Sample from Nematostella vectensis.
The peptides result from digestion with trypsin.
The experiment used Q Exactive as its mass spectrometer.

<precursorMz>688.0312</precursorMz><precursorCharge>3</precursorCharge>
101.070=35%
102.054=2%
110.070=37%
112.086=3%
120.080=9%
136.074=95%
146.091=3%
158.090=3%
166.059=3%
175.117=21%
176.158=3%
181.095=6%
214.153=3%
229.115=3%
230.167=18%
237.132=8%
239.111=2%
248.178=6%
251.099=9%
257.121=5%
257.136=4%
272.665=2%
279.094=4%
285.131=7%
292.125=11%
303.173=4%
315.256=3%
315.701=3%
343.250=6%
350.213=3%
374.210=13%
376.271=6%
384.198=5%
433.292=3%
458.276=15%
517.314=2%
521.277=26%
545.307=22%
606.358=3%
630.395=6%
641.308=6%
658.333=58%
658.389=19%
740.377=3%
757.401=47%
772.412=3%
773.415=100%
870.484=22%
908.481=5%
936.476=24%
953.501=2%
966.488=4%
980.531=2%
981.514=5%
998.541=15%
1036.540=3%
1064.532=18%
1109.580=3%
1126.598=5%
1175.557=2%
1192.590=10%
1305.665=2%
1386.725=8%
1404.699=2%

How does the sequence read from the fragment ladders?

At charge 3+, a precursor m/z of 688.0312 gives a neutral mass of 2061.072 Da.

y series (read from the C-terminus; start 19.018, water plus a proton):
y1 175.117: +156.099 = R
y2 303.173: +128.056 = Q
y3 374.210: +71.037 = A
y4 521.277: +147.067 = F
y5 658.333: +137.056 = H
y6 757.401: +99.068 = V
y7 870.484: +113.083 = L/I
y8 998.541: +128.057 = Q
y9 1126.598: +128.057 = Q
Step from the final y ion to the whole peptide (MH+): 935.48 = a stretch that the mass alone does not identify

b-ion ladder, read starting at the N-terminus, from a single proton (1.007):
b1 343.250: +342.243 = L/I with the terminal +229.16
b2 458.276: +115.026 = D
b3 545.307: +87.031 = S
b4 658.389: +113.082 = L/I
b5 773.415: +115.026 = D
b6 936.476: +163.061 = Y
b7 1064.532: +128.056 = Q
b8 1192.590: +128.058 = Q
b9 1305.665: +113.075 = L/I

The peptide comes out as [TMT6plex]-LDSIDYQQIVHFAQR, calculated mass 2061.085 Da. The steps do not tell L from I, so the letters chosen there are not shown by the ladders.

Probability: 99%
Peaks accounted for: 101.07 [imm(Q)], 110.07 [imm(H)], 112.09 [imm(R-17)], 120.08 [imm(F)], 136.07 [imm(Y)], 158.09 [y1-17], 175.12 [y1], 229.12 [int(ID)], 230.17 [tag ion], 237.13 [int(VH)], 251.10 [int(DY-28)], 257.12 [int(QQ)], 257.14 [int(HF-28)], 279.09 [int(DY)], 285.13 [int(HF)], 292.13 [int(YQ)], 303.17 [y2], 315.26 [a1], 343.25 [b1], 350.21 [int(IVH)], 374.21 [y3], 384.20 [int(VHF)], 458.28 [b2], 517.31 [a3], 521.28 [y4], 545.31 [b3], 630.40 [a4], 641.31 [y5-17], 658.33 [y5], 658.39 [b4], 740.38 [y6-17], 757.40 [y6], 773.42 [b5], 870.48 [y7], 908.48 [a6], 936.48 [b6], 981.51 [y8-17], 998.54 [y8], 1036.54 [a7], 1064.53 [b7], 1109.58 [y9-17], 1126.60 [y9], 1175.56 [b8-17], 1192.59 [b8], 1305.67 [b9], 1386.73 [b10-18]